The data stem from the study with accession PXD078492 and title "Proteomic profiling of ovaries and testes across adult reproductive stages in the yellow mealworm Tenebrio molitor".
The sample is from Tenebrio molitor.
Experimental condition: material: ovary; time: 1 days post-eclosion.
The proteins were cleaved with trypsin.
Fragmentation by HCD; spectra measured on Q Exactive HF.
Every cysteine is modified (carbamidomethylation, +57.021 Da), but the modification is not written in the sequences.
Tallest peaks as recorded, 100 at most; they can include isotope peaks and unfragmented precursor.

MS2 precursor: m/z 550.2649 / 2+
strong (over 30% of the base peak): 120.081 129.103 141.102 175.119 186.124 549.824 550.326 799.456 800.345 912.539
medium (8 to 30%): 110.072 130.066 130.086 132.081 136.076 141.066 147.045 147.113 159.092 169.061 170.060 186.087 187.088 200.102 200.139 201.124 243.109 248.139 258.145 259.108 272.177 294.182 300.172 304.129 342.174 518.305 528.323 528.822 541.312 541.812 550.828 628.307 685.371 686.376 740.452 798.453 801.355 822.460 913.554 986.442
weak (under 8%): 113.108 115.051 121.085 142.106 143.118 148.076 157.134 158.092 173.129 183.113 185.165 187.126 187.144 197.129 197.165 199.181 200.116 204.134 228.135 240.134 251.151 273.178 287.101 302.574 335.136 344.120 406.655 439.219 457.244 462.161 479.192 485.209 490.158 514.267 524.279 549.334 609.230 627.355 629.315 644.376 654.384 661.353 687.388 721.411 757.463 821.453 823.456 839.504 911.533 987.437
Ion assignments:
| m/z | ion |
|---|---|
| 147.113 | y1 |
| 294.182 | y2 |
| 457.244 | y3 |
| 514.267 | y4 |
| 628.307 | y5 |
| 986.442 | y8 |
| 300.172 | b2 |
| 129.103 | y1-H2O |
| 130.086 | y1-NH3 |
| 485.209 | y8-NH3++ |
| 272.177 | a2 |
| 287.101 | GDN internal |
| 335.136 | NGY internal |
| 344.120 | GDNG internal |
| 120.081 | imm F |
| 136.076 | imm Y |
| 159.092 | imm W |
| 121.085 | imm F 13C |
| 273.178 | a2 13C |
| 629.315 | y5 13C |
| 987.437 | y8 13C |
Proposed sequence: LWGDNGYFK - 0.99
Modified residues: none
Chemical formula: C53H70N12O14
Precursor error: +1.6 ppm
Bond coverage: 7 of 8
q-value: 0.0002